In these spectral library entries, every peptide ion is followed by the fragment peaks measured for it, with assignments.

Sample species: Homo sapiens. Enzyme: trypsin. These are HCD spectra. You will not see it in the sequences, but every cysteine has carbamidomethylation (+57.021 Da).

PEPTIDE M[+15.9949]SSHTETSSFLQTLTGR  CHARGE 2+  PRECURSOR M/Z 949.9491
#1 110.071 = 15 <immonium H>
#2 120.080 = 4 <immonium F>
#3 175.119 = 14 <y1>
#4 225.098 = 6 <int. SH>
#5 232.140 = 16 <y2>
#6 235.074 = 14 <b2>
#7 239.113 = 5 <int. HT>
#8 284.010 = 3
#9 333.186 = 23 <y3>
#10 367.171 = 11
#11 375.205 = 5
#12 405.499 = 6
#13 413.163 = 3
#14 431.171 = 16 <a4>
#15 441.153 = 13 <b4-H2O>
#16 446.271 = 14 <y4>
#17 447.265 = 3
#18 459.163 = 27 <b4>
#19 496.210 = 14 <b5-CH4SO>
#20 542.202 = 5 <b5-H2O>
#21 547.317 = 24 <y5>
#22 560.209 = 20 <b5>
#23 603.321 = 11
#24 625.255 = 13 <b6-CH4SO>
#25 671.242 = 5 <b6-H2O>
#26 675.372 = 19 <y6>
#27 689.251 = 22 <b6>
#28 690.264 = 3
#29 777.389 = 5
#30 780.388 = 22 <y14-H2O^2>
#31 788.462 = 27 <y7>
#32 789.383 = 20
#33 789.898 = 30
#34 823.903 = 14 <y15-H2O^2>
#35 832.913 = 20 <y15^2>
#36 833.403 = 11
#37 895.440 = 10
#38 899.938 = 6
#39 903.929 = 5
#40 904.436 = 10
#41 904.929 = 14
#42 908.943 = 46
#43 910.430 = 5
#44 917.947 = 100 <p-CH4SO^2>
#45 931.937 = 11
#46 932.441 = 18
#47 933.424 = 4
#48 935.528 = 16 <y8>
#49 940.944 = 67 <p-H2O^2>
#50 941.442 = 87 <p-NH3^2>
#51 942.428 = 21
#52 1022.567 = 26 <y9>
#53 1109.597 = 38 <y10>
#54 1152.607 = 4
#55 1210.645 = 48 <y11>
#56 1224.520 = 5 <b11>
#57 1321.684 = 5 <y12-H2O>
#58 1339.688 = 43 <y12>
#59 1361.956 = 4
#60 1422.729 = 5 <y13-H2O>
#61 1423.721 = 6 <y13-NH3>
#62 1440.732 = 54 <y13>
#63 1577.774 = 12 <y14>
#64 1586.738 = 4
Chance of being right: 0.99

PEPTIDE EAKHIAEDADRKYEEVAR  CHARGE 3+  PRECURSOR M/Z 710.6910
#1 110.071 = 12 <immonium H>
#2 122.081 = 3
#3 129.102 = 36
#4 134.993 = 2
#5 173.092 = 2 <a2>
#6 173.129 = 5
#7 175.119 = 9 <y1>
#8 183.113 = 3
#9 200.139 = 3 <int. AK>
#10 201.123 = 6
#11 223.155 = 11 <int. HI-CO>
#12 231.124 = 10
#13 238.119 = 4
#14 251.150 = 8 <int. HI>
#15 270.144 = 7
#16 311.171 = 4 <b3-H2O>
#17 329.182 = 3 <b3>
#18 345.222 = 4 <y3>
#19 379.711 = 19
#20 414.221 = 15
#21 423.227 = 18
#22 430.220 = 8
#23 448.230 = 12 <b4-H2O>
#24 466.240 = 3 <b4>
#25 474.269 = 4 <y4>
#26 489.281 = 3
#27 514.282 = 2
#28 523.286 = 4
#29 525.788 = 12 <y8^2>
#30 542.258 = 3
#31 561.315 = 4 <b5-H2O>
#32 566.256 = 2
#33 566.814 = 5
#34 579.325 = 7 <b5>
#35 590.327 = 8
#36 596.294 = 2
#37 601.299 = 55 <y15^3>
#38 618.820 = 19 <y10^2>
#39 643.998 = 8 <y16^3>
#40 661.363 = 5
#41 667.674 = 6 <y17^3>
#42 676.335 = 6 <y11^2>
#43 698.687 = 2
#44 699.018 = 5
#45 704.688 = 69 <p-H2O^3>
#46 705.021 = 100 <p-NH3^3>
#47 740.854 = 7 <y12^2>
#48 752.321 = 2
#49 758.415 = 16
#50 766.371 = 3 <y6>
#51 767.859 = 3 <y13-NH3^2>
#52 776.374 = 52 <y13^2>
#53 823.906 = 2 <y14-H2O^2>
#54 832.916 = 42 <y14^2>
#55 845.445 = 9
#56 876.415 = 2 <b8-H2O>
#57 877.432 = 2
#58 892.937 = 4 <y15-NH3^2>
#59 894.449 = 6
#60 901.447 = 40 <y15^2>
#61 932.480 = 5
#62 965.493 = 2 <y16^2>
#63 965.991 = 3 <y16^2 iso1>
#64 1045.561 = 9
Chance of being right: 0.99

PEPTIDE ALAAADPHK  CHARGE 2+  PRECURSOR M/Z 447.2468
#1 70.066 = 20 <immonium P>
#2 72.082 = 6
#3 74.061 = 15
#4 84.045 = 9
#5 84.082 = 35 <immonium K-NH3>
#6 86.097 = 95 <immonium L/I>
#7 87.056 = 2
#8 101.071 = 1
#9 102.055 = 4
#10 110.072 = 14 <immonium H>
#11 115.087 = 10 <int. AA-CO>
#12 120.081 = 2
#13 129.066 = 4
#14 129.103 = 31 <y1-H2O>
#15 130.087 = 14 <y1-NH3>
#16 136.076 = 25
#17 143.082 = 10 <int. AA>
#18 147.113 = 17 <y1>
#19 157.061 = 2
#20 157.134 = 100 <a2>
#21 166.062 = 2
#22 167.082 = 4
#23 169.134 = 1
#24 171.077 = 6
#25 175.119 = 5
#26 185.129 = 53 <b2>
#27 186.130 = 2 <b2 iso1>
#28 189.087 = 5
#29 195.076 = 8
#30 199.180 = 5
#31 201.123 = 1
#32 207.125 = 2 <int. PH-CO>
#33 211.144 = 1
#34 213.086 = 1 <int. DP>
#35 214.119 = 2 <int. AAA>
#36 217.083 = 11
#37 218.149 = 4
#38 226.118 = 2
#39 235.120 = 24 <int. PH>
#40 249.159 = 9
#41 253.129 = 4
#42 256.166 = 13 <b3>
#43 258.144 = 2
#44 261.156 = 2
#45 266.160 = 5 <y2-H2O>
#46 276.155 = 5
#47 284.172 = 8 <y2>
#48 302.994 = 2
#49 305.180 = 1
#50 308.103 = 4
#51 333.188 = 2
#52 363.215 = 9 <y3-H2O>
#53 381.225 = 56 <y3>
#54 381.281 = 2
#55 443.236 = 8
#56 492.231 = 6
#57 496.249 = 2 <y4>
#58 542.304 = 4
#59 563.259 = 2
#60 567.289 = 9 <y5>
#61 605.320 = 2
#62 618.281 = 2
#63 638.325 = 9 <y6>
#64 709.364 = 20 <y7>
Chance of being right: 0.99

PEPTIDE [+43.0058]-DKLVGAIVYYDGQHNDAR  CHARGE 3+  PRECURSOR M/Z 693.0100
#1 147.113 = 10
#2 152.056 = 55
#3 157.097 = 13 <int. VG>
#4 173.055 = 13 <int. DG>
#5 175.086 = 15
#6 175.119 = 31 <y1>
#7 179.081 = 38
#8 183.113 = 10
#9 183.148 = 11
#10 185.128 = 8 <int. AI>
#11 185.164 = 20 <int. LV-CO>
#12 197.164 = 8
#13 209.090 = 9
#14 213.159 = 13 <int. LV>
#15 226.118 = 44
#16 228.134 = 28 <int. VGA>
#17 230.077 = 16 <int. ND>
#18 230.112 = 9
#19 235.142 = 11 <int. VY-CO>
#20 242.149 = 49 <int. GAI>
#21 244.129 = 24
#22 246.155 = 100 <y2>
#23 263.139 = 10 <int. VY>
#24 269.124 = 17 <b2-H2O>
#25 270.180 = 12 <int. LVG>
#26 286.140 = 19
#27 287.134 = 20 <b2>
#28 292.129 = 8
#29 313.222 = 25
#30 317.189 = 14
#31 339.202 = 25
#32 341.218 = 32 <int. LVGA>
#33 357.212 = 16
#34 359.155 = 13
#35 365.182 = 8
#36 382.207 = 37 <b3-H2O>
#37 383.200 = 8
#38 399.181 = 9 <y7^2>
#39 400.219 = 31 <b3>
#40 475.225 = 19 <y4>
#41 491.261 = 10
#42 504.282 = 8
#43 538.229 = 12 <y9^2>
#44 548.279 = 10
#45 589.239 = 10
#46 612.283 = 33 <y5>
#47 619.763 = 15 <y10^2>
#48 661.372 = 15
#49 685.318 = 14
#50 760.441 = 9
#51 791.320 = 10
#52 797.362 = 66 <y7>
#53 801.424 = 13
#54 874.907 = 9
#55 883.422 = 11
#56 912.389 = 45 <y8>
#57 914.529 = 9
#58 929.533 = 20
#59 981.501 = 8
#60 1006.404 = 9
#61 1075.451 = 57 <y9>
#62 1221.483 = 10 <y10-NH3>
#63 1238.516 = 71 <y10>
#64 1337.584 = 29 <y11>
Chance of being right: 0.98